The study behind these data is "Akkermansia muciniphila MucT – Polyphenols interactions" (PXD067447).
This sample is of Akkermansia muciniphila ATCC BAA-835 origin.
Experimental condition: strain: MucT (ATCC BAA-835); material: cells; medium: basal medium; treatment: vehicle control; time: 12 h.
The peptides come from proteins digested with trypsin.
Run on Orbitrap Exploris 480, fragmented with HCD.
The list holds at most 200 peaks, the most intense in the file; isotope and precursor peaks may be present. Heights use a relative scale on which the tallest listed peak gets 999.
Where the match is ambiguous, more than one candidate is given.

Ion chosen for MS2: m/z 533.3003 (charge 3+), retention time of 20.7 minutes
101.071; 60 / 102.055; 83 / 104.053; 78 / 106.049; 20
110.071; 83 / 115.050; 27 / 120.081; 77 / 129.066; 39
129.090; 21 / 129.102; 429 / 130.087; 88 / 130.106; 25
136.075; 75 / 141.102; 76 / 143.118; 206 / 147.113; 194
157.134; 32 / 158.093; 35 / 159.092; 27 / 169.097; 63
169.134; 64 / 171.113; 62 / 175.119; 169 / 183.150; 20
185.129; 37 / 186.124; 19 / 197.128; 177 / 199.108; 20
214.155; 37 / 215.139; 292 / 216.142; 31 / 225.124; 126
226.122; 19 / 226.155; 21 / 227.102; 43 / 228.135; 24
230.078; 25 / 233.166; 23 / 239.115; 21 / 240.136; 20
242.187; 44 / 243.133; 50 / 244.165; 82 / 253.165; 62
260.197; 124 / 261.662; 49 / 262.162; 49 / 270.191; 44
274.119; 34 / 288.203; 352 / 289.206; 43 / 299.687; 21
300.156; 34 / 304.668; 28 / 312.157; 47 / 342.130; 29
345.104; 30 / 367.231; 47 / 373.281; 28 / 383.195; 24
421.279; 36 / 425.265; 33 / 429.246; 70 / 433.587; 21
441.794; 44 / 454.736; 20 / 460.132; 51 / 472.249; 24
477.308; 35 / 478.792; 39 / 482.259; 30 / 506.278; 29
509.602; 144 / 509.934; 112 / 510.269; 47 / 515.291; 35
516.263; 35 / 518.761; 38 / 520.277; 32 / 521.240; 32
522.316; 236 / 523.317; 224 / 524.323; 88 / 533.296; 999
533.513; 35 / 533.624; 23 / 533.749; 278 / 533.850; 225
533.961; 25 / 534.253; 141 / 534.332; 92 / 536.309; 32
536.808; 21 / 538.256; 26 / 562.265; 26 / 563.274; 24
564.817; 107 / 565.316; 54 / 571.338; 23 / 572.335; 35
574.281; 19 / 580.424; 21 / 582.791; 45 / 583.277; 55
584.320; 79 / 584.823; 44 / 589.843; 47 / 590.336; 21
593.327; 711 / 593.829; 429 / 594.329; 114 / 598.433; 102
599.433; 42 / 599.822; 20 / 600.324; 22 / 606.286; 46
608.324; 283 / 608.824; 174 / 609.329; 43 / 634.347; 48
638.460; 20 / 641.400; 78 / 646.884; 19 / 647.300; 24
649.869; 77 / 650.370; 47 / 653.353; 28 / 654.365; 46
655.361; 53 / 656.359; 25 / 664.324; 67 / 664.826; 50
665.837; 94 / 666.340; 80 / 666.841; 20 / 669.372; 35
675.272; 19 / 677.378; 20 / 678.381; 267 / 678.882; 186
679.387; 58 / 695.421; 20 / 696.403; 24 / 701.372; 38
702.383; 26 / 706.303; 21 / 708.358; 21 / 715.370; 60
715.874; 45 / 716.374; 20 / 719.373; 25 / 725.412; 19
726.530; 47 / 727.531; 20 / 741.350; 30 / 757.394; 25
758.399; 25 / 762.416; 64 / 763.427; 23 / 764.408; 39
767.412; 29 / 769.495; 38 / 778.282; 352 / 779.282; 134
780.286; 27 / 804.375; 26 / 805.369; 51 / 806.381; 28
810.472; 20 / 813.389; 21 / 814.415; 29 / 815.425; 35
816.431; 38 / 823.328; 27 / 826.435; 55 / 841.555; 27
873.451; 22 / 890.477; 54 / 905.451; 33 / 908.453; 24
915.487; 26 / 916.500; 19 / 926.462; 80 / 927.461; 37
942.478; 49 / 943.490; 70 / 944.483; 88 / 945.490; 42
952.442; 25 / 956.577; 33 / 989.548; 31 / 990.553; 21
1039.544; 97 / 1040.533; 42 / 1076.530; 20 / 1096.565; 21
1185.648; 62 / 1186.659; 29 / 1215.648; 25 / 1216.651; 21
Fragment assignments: 147.11 (y1), 260.20 (y2), 373.28 (y3), 598.43 (y5), 726.53 (y6), 841.56 (y7), 421.28 (y7 2+), 956.58 (y8), 478.79 (y8 2+), 536.31 (y9 2+), 564.82 (y10 2+), 1185.65 (y11), 593.33 (y11 2+), 649.87 (y12 2+), 678.38 (y13 2+), 243.13 (b2), 300.16 (b3), 129.10 (y1-H2O), 130.09 (y1-NH3), 242.19 (y2-H2O), 584.32 (y11-H2O 2+), 669.37 (y13-H2O 2+), 225.12 (b2-H2O), 102.06 (a1), 215.14 (a2), 533.30 (parent 3+), 228.14 (internal GLG), 230.08 (internal GGD), 345.10 (internal GGDD), 130.11 (y1-H2O isotope), 216.14 (a2 isotope), 536.81 (y9 2+ isotope), 565.32 (y10 2+ isotope), 584.82 (y11-H2O 2+ isotope), 593.83 (y11 2+ isotope), 594.33 (y11 2+ 2nd isotope), 599.43 (y5 isotope), 650.37 (y12 2+ isotope), 678.88 (y13 2+ isotope), 679.39 (y13 2+ 2nd isotope), 727.53 (y6 isotope), 1186.66 (y11 isotope)
What it could be: {"ELGLGGDDDKPKILK": "99%"}
Mods: none; Formula: C70H120N18O24; Calculated monoisotopic mass: 1596.8723 Da; Share of listed intensity explained: 38%; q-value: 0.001; Protein: Small ribosomal subunit protein uS11 (rpsK, B2UNG4); Position in protein: 49-63; Precursor neutral mass: 1596.879 Da; Specificity: one end was not made by the enzyme